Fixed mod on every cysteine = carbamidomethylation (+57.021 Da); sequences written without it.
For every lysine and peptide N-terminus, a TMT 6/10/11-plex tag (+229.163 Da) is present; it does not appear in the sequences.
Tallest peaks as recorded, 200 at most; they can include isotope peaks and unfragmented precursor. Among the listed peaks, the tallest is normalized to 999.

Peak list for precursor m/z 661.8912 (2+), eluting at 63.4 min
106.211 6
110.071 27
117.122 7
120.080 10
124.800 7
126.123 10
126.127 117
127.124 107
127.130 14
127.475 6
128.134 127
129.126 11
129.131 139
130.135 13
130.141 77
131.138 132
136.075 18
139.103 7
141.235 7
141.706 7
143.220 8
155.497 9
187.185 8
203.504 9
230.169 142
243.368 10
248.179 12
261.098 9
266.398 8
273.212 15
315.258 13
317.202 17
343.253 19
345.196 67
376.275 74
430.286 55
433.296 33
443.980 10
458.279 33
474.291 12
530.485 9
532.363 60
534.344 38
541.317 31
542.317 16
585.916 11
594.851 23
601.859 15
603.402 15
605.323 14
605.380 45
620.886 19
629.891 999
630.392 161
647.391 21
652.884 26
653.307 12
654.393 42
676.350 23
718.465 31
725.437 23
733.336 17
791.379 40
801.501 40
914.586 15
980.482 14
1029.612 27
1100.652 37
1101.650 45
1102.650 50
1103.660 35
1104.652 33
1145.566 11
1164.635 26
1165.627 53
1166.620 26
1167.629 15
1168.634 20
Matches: {"DIM[+15.9949]LATGK": "almost certain, 99%"}
Elemental formula: C52[13C]8H105N11[15N]2O17S | Theoretical neutral mass: 1321.7681 Da | Precursor mass error: -0.2 ppm | Intensity explained: 73% | Bond coverage: 7 of 7 | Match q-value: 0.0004 | From protein: Fatty acid synthase (FASN, A0ABI7YDG3) | Residues: 1730-1737 | Precursor neutral mass: 1321.768 Da | Residues the ladder does not order: none
Assignments: 629.89 (precursor-CH4SO^2+) | 630.39 (precursor-CH4SO^2+ isotope) | 230.17 (cleaved tag) | 129.13 (reporter ion) | 131.14 (reporter ion) | 128.13 (reporter ion) | 126.13 (reporter ion) | 127.12 (reporter ion) | 130.14 (reporter ion) | 376.28 (y_1) | 345.20 (b_1) | 430.29 (a_2) | 605.38 (y_4) | 801.50 (y_6-CH4SO) | 534.34 (y_3) | 458.28 (b_2) | 433.30 (y_2) | 718.47 (y_5) | 541.32 (b_3-CH4SO) | 652.88 (precursor-H2O^2+) | 725.44 (b_5-CH4SO) | 317.20 (a_1) | 542.32 (b_3-CH4SO isotope) | 914.59 (y_7-CH4SO) | 127.13 (reporter ion) | 130.14 (reporter ion) | 129.13 (reporter ion) | 126.12 (reporter ion)

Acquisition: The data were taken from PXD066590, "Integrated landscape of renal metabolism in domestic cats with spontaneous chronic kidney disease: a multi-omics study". Sample origin: Felis catus. The sample: material: kidney cortex. Protein digestion was performed with trypsin. Spectrometer: Orbitrap Fusion Lumos.